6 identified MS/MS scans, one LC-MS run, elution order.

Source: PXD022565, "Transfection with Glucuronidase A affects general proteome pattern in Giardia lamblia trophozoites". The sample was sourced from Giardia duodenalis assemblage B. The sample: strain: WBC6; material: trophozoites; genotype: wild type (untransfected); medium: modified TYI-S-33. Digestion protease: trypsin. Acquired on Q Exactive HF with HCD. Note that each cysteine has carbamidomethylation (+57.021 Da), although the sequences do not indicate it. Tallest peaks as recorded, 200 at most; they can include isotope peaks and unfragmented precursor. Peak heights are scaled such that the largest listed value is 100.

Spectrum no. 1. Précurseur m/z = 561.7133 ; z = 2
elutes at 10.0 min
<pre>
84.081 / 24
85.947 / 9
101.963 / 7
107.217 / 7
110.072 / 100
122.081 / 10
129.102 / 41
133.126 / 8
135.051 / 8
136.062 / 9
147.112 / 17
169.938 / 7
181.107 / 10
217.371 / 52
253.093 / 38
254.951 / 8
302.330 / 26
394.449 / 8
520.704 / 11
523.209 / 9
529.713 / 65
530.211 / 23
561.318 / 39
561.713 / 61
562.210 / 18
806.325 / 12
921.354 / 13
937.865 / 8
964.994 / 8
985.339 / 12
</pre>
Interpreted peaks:
110.072 → imm. H
529.713 → prec-CH4SO(2+)
561.713 → prec(2+)
129.102 → y1-H2O
253.093 → b2
84.081 → imm. K-NH3
530.211 → prec-CH4SO(2+) iso1
562.210 → prec(2+) iso1
147.112 → y1
523.209 → y4
Proposed peptide: HDEAM(ox)SCEK
Chance of being right: 90%
Mods: oxidation on M5 | Matched intensity: 59% | Observed mass: 1121.412 Da | Stretches of unproven order: H1-D2, E3-M5, S6-E8

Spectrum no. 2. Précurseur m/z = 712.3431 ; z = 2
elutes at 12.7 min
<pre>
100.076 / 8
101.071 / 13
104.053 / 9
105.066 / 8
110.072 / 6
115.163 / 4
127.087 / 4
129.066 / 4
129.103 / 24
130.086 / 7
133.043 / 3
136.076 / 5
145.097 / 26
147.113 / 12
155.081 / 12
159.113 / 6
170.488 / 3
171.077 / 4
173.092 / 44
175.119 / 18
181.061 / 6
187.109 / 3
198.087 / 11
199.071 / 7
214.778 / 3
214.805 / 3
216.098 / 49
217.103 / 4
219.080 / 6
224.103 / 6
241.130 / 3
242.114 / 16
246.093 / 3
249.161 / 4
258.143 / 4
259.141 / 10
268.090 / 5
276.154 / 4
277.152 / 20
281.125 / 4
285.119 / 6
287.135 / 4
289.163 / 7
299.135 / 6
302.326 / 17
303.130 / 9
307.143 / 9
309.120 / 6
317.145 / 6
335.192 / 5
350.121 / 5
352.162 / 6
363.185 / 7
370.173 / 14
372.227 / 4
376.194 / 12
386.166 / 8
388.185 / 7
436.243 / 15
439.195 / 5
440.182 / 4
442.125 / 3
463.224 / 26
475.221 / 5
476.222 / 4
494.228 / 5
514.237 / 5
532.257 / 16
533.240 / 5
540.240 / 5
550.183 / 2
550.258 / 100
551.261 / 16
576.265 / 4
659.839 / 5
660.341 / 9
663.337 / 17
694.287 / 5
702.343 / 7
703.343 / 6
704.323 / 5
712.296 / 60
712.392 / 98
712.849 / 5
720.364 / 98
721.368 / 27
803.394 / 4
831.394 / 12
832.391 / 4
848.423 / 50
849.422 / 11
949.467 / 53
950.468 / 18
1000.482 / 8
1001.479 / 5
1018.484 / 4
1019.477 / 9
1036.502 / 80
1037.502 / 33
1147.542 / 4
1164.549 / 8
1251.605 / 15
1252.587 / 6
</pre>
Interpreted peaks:
550.258 → y5
720.364 → y7
1036.502 → y10
949.467 → y9
848.423 → y8
216.098 → internal-SQ
173.092 → b2
1037.502 → y10 iso1
721.368 → y7 iso1
463.224 → y4
145.097 → a2
175.119 → y1
950.468 → y9 iso1
663.337 → y6
532.257 → y5-H2O
242.114 → b3-H2O
551.261 → y5 iso1
1251.605 → y12
370.173 → b4-H2O
101.071 → imm. Q
831.394 → y8-NH3
376.194 → y3
155.081 → b2-H2O
198.087 → internal-SQ-H2O
849.422 → y8 iso1
1019.477 → y10-NH3
303.130 → internal-SQS
1164.549 → y11
702.343 → y7-H2O
388.185 → b4
289.163 → y2
317.145 → internal-TSQ
285.119 → internal-SQS-H2O
703.343 → y7-H2O iso1
299.135 → internal-TSQ-H2O
475.221 → b5
704.323 → b7
533.240 → y5-NH3
1018.484 → y10-H2O
1147.542 → y11-NH3
258.143 → internal-GIS
287.135 → internal-TQG
576.265 → b6
217.103 → internal-SQ iso1
832.391 → y8-NH3 iso1
Proposed peptide: ATSQSTQGISSSNR
Chance of being right: 99%
Mods: none | Matched intensity: 63% | Observed mass: 1422.672 Da | Stretches of unproven order: A1-T2

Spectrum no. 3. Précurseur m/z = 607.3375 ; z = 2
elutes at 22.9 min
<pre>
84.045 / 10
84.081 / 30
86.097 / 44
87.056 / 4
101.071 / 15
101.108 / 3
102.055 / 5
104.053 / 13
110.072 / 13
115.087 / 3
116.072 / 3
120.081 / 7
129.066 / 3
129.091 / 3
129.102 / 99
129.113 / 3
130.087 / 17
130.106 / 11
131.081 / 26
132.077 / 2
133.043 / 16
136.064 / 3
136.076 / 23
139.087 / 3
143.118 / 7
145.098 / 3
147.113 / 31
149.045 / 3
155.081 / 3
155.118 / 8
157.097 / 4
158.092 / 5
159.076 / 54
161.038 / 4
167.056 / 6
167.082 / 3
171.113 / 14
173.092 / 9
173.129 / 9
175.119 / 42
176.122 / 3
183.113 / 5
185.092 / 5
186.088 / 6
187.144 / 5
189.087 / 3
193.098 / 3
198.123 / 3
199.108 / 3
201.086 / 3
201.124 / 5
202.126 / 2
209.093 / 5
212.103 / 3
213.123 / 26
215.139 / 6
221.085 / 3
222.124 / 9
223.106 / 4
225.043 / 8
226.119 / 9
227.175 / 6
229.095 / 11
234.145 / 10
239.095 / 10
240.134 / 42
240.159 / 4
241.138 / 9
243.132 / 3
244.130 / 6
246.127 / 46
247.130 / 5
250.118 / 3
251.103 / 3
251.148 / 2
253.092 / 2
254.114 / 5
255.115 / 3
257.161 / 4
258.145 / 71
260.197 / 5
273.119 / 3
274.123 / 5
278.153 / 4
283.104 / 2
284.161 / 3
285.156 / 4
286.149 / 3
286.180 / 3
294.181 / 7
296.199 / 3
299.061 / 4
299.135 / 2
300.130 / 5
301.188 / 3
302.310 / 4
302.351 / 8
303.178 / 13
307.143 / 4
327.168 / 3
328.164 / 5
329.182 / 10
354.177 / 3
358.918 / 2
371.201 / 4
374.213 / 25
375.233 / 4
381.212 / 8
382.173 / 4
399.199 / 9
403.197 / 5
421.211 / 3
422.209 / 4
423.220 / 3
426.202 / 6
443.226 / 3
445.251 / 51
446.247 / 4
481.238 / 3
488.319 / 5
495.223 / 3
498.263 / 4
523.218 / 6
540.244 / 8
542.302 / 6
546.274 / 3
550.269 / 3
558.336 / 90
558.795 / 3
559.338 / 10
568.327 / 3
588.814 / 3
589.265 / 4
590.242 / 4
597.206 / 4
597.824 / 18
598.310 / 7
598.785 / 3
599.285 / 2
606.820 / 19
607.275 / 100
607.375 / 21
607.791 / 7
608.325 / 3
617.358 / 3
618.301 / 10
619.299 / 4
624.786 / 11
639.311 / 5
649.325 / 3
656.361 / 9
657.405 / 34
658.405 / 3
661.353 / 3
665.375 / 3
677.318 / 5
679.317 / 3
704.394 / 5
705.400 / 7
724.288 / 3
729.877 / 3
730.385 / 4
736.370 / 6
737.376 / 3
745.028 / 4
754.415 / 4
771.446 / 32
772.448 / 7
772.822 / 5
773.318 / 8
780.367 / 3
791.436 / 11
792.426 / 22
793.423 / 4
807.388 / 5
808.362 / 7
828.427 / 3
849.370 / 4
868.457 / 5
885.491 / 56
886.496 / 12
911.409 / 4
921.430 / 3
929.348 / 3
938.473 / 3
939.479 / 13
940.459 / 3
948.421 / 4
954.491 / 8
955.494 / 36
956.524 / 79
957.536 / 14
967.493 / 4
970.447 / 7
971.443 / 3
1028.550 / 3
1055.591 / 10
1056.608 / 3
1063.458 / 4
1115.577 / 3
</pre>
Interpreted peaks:
558.336 → y5
956.524 → y9
258.145 → b3
885.491 → y8
159.076 → b2
445.251 → y4
86.097 → imm. L/I
175.119 → y1
240.134 → b3-H2O
657.405 → y6
771.446 → y7
131.081 → a2
374.213 → y3
101.071 → imm. Q
171.113 → internal-AV
957.536 → y9 iso1
303.178 → y2
886.496 → y8 iso1
229.095 → internal-NN
329.182 → b4
559.338 → y5 iso1
1055.591 → y10
84.045 → imm. Q-NH3
399.199 → internal-VANN
241.138 → b3-H2O iso1
540.244 → b6-NH3
143.118 → internal-AV-CO
772.448 → y7 iso1
186.088 → internal-AN
426.202 → b5-NH3
868.457 → y8-NH3
639.311 → b7-NH3
158.092 → y1-NH3
328.164 → internal-NNV
300.130 → internal-ANN
87.056 → imm. N
285.156 → internal-VAN
754.415 → y7-NH3
301.188 → a4
658.405 → y6 iso1
286.149 → y2-NH3
443.226 → b5
129.113 → imm. R
176.122 → y1 iso1
Proposed peptide: SAVANNVLAAQR
Chance of being right: 99%
Mods: none | Matched intensity: 43% | Observed mass: 1212.660 Da | Stretches of unproven order: S1-A2

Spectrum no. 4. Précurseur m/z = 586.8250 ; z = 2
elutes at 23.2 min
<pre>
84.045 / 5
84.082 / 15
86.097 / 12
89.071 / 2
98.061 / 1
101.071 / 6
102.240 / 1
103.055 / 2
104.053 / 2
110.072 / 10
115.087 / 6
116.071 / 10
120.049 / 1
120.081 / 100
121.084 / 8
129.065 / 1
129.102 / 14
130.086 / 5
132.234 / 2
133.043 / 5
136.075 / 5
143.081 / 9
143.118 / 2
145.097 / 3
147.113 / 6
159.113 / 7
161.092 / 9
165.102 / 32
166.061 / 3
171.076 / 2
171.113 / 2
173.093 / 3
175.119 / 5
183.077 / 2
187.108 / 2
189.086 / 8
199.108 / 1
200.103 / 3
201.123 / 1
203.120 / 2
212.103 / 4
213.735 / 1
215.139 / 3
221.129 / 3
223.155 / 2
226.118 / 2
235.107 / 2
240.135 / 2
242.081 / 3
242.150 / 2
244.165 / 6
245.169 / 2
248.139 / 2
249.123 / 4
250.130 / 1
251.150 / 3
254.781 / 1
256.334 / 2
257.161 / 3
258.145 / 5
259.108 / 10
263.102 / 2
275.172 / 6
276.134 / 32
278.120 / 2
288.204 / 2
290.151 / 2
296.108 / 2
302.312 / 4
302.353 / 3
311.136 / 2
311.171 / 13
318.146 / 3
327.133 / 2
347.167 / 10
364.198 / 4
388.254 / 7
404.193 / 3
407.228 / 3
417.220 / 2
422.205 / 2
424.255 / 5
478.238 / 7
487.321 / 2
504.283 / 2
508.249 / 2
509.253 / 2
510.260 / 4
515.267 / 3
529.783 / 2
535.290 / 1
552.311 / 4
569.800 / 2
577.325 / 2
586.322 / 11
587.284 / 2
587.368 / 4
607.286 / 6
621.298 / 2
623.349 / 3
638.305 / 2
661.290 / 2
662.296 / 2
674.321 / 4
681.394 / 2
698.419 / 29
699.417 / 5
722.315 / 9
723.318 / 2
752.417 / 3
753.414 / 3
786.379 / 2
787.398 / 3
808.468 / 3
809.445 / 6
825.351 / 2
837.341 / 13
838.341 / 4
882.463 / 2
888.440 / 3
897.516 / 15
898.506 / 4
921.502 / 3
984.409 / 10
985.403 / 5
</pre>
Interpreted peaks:
120.081 → imm. F
276.134 → b2
698.419 → y6
897.516 → y8
84.082 → imm. K-NH3
129.102 → y1-H2O
311.171 → internal-PNV
86.097 → imm. L/I
259.108 → b2-NH3
347.167 → b3
121.084 → imm. F iso1
388.254 → y3
101.071 → imm. Q
147.113 → y1
809.445 → y7-NH3
275.172 → y2
424.255 → internal-PNVI
258.145 → y2-NH3
130.086 → y1-NH3
699.417 → y6 iso1
84.045 → imm. Q-NH3
552.311 → internal-PNVIQ
257.161 → y2-H2O
487.321 → y4
681.394 → y6-NH3
248.139 → a2
Proposed peptide: FQAQPNVIQK
Chance of being right: 99%
Mods: none | Matched intensity: 47% | Observed mass: 1171.635 Da | Stretches of unproven order: F1-Q2, P5-N6

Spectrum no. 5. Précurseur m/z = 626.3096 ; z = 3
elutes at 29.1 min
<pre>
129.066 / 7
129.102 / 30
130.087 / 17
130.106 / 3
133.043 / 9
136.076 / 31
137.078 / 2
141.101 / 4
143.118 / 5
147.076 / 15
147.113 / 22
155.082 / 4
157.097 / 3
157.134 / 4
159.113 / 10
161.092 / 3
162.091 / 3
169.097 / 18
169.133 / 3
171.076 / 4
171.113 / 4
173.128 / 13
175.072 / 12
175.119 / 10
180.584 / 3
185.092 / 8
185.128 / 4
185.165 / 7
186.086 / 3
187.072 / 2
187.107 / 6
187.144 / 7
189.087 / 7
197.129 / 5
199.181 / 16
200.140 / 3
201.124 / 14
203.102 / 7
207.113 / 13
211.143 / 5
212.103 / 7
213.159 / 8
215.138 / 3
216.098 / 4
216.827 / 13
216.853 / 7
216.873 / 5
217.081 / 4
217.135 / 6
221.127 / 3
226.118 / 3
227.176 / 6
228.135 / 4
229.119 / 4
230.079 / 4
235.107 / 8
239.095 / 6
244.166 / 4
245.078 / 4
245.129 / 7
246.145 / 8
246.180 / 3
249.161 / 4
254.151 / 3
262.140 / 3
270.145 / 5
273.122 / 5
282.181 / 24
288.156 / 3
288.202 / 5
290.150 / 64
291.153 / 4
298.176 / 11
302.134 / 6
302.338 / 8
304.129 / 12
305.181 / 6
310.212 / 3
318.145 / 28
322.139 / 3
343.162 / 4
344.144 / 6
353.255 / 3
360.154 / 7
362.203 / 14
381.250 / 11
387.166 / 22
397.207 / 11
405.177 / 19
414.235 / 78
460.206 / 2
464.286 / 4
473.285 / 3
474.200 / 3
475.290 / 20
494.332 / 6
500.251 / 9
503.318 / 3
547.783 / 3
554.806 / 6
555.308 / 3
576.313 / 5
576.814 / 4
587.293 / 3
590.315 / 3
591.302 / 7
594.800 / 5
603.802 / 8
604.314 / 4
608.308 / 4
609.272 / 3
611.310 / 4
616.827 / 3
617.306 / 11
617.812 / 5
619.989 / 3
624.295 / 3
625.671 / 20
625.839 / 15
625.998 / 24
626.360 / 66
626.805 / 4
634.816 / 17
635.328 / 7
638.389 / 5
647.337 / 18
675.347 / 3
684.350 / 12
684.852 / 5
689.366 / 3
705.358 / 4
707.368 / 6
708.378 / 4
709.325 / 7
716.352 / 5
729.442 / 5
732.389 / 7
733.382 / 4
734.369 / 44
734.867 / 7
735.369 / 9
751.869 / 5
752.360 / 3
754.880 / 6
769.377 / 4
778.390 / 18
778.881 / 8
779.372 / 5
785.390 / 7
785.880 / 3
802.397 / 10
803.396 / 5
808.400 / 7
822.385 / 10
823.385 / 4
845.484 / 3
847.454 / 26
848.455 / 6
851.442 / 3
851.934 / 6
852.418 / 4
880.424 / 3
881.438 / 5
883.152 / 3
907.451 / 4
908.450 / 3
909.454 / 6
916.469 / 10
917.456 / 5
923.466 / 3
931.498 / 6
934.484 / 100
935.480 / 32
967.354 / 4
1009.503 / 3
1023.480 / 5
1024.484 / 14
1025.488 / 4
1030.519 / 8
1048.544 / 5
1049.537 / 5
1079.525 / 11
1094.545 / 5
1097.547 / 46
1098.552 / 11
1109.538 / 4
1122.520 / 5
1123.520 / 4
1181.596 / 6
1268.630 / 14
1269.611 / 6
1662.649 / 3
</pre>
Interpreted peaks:
136.076 → imm. Y
129.102 → y1-H2O
147.113 → y1
778.390 → y14(2+)
634.816 → y11(2+)
130.087 → y1-NH3
147.076 → a2
1268.630 → y11
175.072 → b2
304.129 → b3-H2O
684.350 → y12(2+)
159.113 → y3(2+)
591.302 → y10(2+)
931.498 → y8
1181.596 → y10
851.934 → y15(2+)
729.442 → y6
684.852 → y12(2+) iso1
464.286 → y4
769.377 → y14-H2O(2+)
246.180 → y2
547.783 → y9(2+)
322.139 → b3
675.347 → y12-H2O(2+)
130.106 → y1-H2O iso1
137.078 → imm. Y iso1
Proposed peptide: SSFSTVSSYSDHKFAVK
Chance of being right: 99%
Mods: none | Matched intensity: 15% | From protein: Gamma giardin (QR46_3560, A0A132NQX6) | Protein positions: 3-19 | Protein's organism: Giardia duodenalis | Observed mass: 1875.907 Da | Stretches of unproven order: S4-T5, S10-D11, H12-K13

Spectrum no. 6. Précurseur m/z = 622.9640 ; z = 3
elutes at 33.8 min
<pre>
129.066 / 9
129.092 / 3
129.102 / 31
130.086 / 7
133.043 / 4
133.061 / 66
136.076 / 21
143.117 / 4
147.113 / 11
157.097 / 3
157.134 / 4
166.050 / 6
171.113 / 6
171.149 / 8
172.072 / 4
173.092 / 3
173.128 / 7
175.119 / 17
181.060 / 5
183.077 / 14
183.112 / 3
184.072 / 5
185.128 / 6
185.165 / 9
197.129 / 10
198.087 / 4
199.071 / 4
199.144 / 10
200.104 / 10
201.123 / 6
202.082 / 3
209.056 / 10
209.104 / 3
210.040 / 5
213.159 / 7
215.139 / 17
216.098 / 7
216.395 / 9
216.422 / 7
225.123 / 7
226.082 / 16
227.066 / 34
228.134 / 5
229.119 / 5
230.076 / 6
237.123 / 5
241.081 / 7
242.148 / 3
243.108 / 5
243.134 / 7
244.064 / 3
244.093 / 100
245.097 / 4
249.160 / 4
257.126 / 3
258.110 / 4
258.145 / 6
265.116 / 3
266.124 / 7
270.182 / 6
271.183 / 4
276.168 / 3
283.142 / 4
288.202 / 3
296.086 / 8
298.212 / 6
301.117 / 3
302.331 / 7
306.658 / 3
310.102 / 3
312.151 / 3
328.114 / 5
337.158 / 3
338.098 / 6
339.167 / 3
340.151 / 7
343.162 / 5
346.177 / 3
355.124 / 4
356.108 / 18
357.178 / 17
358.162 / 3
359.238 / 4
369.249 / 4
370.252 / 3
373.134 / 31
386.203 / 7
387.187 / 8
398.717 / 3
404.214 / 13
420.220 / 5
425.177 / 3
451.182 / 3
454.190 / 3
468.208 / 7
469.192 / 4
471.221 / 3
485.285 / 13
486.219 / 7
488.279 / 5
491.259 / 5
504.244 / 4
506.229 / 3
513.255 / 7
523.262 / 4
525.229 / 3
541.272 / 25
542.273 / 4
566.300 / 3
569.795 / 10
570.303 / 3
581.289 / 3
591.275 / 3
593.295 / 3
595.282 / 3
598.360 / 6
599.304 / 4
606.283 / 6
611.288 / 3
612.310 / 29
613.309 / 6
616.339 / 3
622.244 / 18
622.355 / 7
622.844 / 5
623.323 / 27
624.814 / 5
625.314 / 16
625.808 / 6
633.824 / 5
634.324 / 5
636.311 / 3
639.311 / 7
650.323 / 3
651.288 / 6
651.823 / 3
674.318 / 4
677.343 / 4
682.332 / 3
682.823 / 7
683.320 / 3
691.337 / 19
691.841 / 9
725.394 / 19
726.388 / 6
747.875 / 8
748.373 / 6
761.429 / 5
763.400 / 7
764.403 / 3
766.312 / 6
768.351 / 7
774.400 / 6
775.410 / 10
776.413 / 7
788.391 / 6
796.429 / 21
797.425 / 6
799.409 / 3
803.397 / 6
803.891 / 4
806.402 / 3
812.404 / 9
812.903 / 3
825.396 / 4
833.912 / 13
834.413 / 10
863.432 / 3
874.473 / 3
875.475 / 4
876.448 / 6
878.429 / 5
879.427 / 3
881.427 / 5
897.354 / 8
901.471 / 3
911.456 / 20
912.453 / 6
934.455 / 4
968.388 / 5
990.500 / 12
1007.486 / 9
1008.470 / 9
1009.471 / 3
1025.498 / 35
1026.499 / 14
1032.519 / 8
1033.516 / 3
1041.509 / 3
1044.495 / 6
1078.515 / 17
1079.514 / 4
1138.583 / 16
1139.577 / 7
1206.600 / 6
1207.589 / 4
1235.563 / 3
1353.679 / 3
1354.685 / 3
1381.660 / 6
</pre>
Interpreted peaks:
244.093 → b2
1025.498 → y9
227.066 → b2-NH3
373.134 → b3
129.102 → y1-H2O
612.310 → y5
541.272 → y4
796.429 → y7
911.456 → y8
691.337 → y12(2+)
725.394 → y6
356.108 → b3-NH3
215.139 → internal-EI-CO
357.178 → internal-IDQ
1138.583 → y10
625.314 → y11-NH3(2+)
226.082 → b2-H2O
1026.499 → y9 iso1
404.214 → y3
147.113 → y1
569.795 → y10(2+)
812.404 → y14(2+)
1008.470 → y9-NH3
691.841 → y12(2+) iso1
1007.486 → y9-H2O
747.875 → y13(2+)
387.187 → y3-NH3
513.255 → y9(2+)
386.203 → y3-H2O
468.208 → b4-H2O
243.134 → internal-EI
216.098 → a2
682.823 → y12-NH3(2+)
1139.577 → y10 iso1
340.151 → internal-EID-H2O
130.086 → y1-NH3
486.219 → b4
225.123 → internal-EI-H2O
266.124 → internal-HQ
803.397 → y14-H2O(2+)
613.309 → y5 iso1
201.123 → internal-ID-CO
912.453 → y8 iso1
258.145 → y2-H2O
1381.660 → y12
230.076 → internal-ND
185.128 → internal-AL
748.373 → y13(2+) iso1
633.824 → y11(2+)
229.119 → internal-ID
343.162 → internal-LND
624.814 → y11-H2O(2+)
228.134 → internal-LN
634.324 → y11(2+) iso1
157.134 → internal-AL-CO
542.273 → y4 iso1
355.124 → b3-H2O
245.097 → b2 iso1
803.891 → y14-H2O(2+) iso1
258.110 → internal-QE
469.192 → b4-NH3
504.244 → y9-H2O(2+)
523.262 → y4-H2O
682.332 → y12-H2O(2+)
202.082 → internal-ND-CO
242.148 → internal-QL
1009.471 → y9-NH3 iso1
471.221 → internal-DQLN
398.717 → y7(2+)
595.282 → y5-NH3
812.903 → y14(2+) iso1
683.320 → y12-NH3(2+) iso1
209.104 → internal-AH
306.658 → y5(2+)
358.162 → internal-EID
Proposed peptide: DQEIDQLNDALAHQEK
Chance of being right: 99%
Mods: none | Matched intensity: 51% | From protein: Chromosome segregation protein SMC/ coiled-coil protein (QR46_4675, A0A132NNJ6) | Protein positions: 690-705 | Protein's organism: Giardia duodenalis | Observed mass: 1865.870 Da | Stretches of unproven order: D1-Q2, Q14-E15